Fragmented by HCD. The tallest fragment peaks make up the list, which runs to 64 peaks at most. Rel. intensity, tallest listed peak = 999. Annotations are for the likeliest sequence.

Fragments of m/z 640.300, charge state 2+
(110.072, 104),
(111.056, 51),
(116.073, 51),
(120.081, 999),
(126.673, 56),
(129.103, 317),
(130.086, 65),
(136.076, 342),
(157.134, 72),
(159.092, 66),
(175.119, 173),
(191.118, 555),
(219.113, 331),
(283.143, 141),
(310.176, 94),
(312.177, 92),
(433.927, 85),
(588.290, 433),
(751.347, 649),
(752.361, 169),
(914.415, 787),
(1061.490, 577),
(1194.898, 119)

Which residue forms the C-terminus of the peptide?
Arginine (R).

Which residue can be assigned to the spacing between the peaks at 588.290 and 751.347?
The separation is 163.057, consistent with tyrosine (Y) at residue mass 163.063.

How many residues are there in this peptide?
Number of residues: 9.

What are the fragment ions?
- 120.081: immonium F
- 914.415: y(6)+
- 751.347: y(5)+
- 1061.490: y(7)+
- 191.118: a(2)+
- 588.290: y(4)+
- 136.076: immonium Y
- 219.113: b(2)+
- 175.119: y(1)+
- 110.072: immonium H
- 312.177: y(2)+

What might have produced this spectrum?
AFFYYFEHR [99%]

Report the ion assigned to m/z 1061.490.
The ion y(7)+ gives the peak at m/z 1061.490; it corresponds to the last 7 residues (FYYFEHR), charge 1+.

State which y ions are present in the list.
y1, y2, y4, y5, y6 and y7.

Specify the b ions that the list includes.
b2.

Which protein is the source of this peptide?
Cholinesterase (BCHE, P06276), residues 444 to 452.